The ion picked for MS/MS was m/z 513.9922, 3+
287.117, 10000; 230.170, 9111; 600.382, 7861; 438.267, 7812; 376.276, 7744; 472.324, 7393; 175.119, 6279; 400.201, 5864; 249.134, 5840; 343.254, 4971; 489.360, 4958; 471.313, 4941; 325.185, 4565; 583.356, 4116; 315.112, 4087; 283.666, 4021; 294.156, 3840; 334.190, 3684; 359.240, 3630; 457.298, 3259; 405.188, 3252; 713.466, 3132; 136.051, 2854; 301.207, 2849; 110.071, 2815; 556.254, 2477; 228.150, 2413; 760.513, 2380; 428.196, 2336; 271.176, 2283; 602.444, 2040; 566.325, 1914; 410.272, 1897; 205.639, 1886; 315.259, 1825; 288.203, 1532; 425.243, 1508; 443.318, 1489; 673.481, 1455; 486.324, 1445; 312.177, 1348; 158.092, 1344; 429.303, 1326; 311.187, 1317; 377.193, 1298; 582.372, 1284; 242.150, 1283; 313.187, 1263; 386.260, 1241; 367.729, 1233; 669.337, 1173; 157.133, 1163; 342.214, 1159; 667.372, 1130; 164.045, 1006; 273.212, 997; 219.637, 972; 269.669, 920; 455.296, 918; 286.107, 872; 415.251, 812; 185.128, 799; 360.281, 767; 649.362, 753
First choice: [TMT6plex]-AHQTISALIK[TMT6plex]
How sure: 0.99
Monoisotopic mass: 1538.9550 Da
Error: -0.2 ppm
Backbone bonds with an ion: 9 of 9
Order not fixed by the main ion series: none
Interpreted peaks: 110.071 (imm. H) | 219.637 (b2^2) | 230.170 (cleaved tag) | 273.212 (a1) | 283.666 (b3^2) | 301.207 (b1) | 325.185 (b4-H2O^2) | 334.190 (b4^2) | 376.276 (y1) | 410.272 (a2) | 425.243 (b6-H2O^2) | 438.267 (b2) | 489.360 (y2) | 566.325 (b3) | 602.444 (y3) | 649.362 (b4-H2O) | 667.372 (b4) | 673.481 (y4) | 760.513 (y5)

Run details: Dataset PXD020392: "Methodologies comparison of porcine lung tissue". Source species: Sus scrofa domesticus. The study compares lung proteomes of control pigs and pigs that breathed hydrogen sulfide, using this as a test case for MS2, SPS-MS3 and real-time-search MS3 acquisition of TMT-labelled peptides. All conditions are pooled in one TMT 11-plex, so each run holds a mix of control and H2S samples and differs only in acquisition method. The sample: material: lung tissue; tmt mix: control and hydrogen sulfide inhalation lung samples; fraction: fraction 4. Digestion protease: trypsin. Spectra were acquired by HCD fragmentation; the instrument was Orbitrap Fusion Lumos.